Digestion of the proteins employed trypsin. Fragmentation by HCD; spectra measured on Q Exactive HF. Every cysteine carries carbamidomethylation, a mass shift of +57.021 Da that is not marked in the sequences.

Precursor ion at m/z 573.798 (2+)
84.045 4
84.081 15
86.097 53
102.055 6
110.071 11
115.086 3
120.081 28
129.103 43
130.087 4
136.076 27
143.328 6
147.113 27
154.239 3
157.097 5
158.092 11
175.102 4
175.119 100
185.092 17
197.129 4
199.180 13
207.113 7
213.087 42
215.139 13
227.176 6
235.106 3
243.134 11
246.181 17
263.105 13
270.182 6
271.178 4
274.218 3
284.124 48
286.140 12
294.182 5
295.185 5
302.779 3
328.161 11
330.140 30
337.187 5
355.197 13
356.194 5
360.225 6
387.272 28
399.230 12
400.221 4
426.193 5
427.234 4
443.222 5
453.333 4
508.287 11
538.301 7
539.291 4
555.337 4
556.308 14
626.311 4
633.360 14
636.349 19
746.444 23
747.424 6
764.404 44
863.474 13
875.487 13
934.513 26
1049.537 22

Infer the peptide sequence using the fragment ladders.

A precursor at m/z 573.798 with charge 2+ means a neutral mass of 1145.581 Da.

y series | from C-terminus | start H2O + H+ (19.018):
y1 175.119: +156.101 = R
y(n) 508.287: +333.168 = a gap, not read here
y(n) 636.349: +128.062 = Q
y(n) 764.404: +128.055 = Q
y(n) 863.474: +99.070 = V
y(n) 934.513: +71.039 = A
y(n) 1049.537: +115.024 = D
Delta (MH+ - last y): 97.05 = P

b ions read from the N-terminal end; the starting point is a proton (1.007):
b2 213.087: +212.080 = a mass that would fit D + P
b3 284.124: +71.037 = A

Together the steps give PDAVQQ[333.168 Da]R, with each open stretch written as its mass.

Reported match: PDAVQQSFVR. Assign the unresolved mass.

- SFV: calculated 333.169, observed 333.168
Its calculated mass is 1145.583 Da, and the precursor gives 1145.581.

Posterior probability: 99%
Peak annotations:
mz,ion
84.045,Imm-Q-NH3
120.081,Imm-F
158.092,y1-NH3
175.119,y1
185.092,a2
207.113,int SF-CO
213.087,b2
235.106,int SF
284.124,b3
286.140,int DAV
356.194,int VQQ
443.222,int VQQS
508.287,y4
636.349,y5
764.404,y6
863.474,y7
934.513,y8
1049.537,y9